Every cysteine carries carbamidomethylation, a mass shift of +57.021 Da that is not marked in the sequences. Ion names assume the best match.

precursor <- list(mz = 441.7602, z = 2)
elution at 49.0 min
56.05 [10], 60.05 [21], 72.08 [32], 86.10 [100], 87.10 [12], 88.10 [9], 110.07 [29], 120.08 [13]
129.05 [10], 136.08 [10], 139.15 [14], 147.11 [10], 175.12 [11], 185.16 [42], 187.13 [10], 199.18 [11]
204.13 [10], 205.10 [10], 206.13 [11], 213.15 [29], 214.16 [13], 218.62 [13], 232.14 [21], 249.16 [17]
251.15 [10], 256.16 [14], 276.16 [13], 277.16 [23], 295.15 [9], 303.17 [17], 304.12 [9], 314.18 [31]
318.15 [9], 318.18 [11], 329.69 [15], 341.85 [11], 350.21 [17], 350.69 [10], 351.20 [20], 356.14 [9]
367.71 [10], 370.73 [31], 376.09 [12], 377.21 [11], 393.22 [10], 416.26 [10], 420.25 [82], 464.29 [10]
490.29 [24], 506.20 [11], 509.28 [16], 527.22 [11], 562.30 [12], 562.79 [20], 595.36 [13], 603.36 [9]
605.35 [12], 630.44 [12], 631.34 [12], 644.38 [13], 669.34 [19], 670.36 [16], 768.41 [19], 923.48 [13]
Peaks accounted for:
ion	m/z
y1 +R	175.12
y2 +T	276.16
y3 +T	377.21
y4 +I	490.29
y5(2+) +H	314.18
y6(2+) +L	370.73
b2 +[Carbamyl]-VL	256.16
b3 +H	393.22
imm(V)	72.08
imm(L/I)	86.10
imm(H)	110.07
imm(L/I) isotope	87.10
Putative peptide: [Carbamyl]-VLHITTR (prob. 80%)

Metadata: The sample is from Morus alba. Experimental condition: material: suspension culture cells; extract: total protein, phenol extraction, tryptic digest. The protein sample was treated with trypsin for digestion. Measured on 6550 iFunnel Q-TOF LC/MS (CID).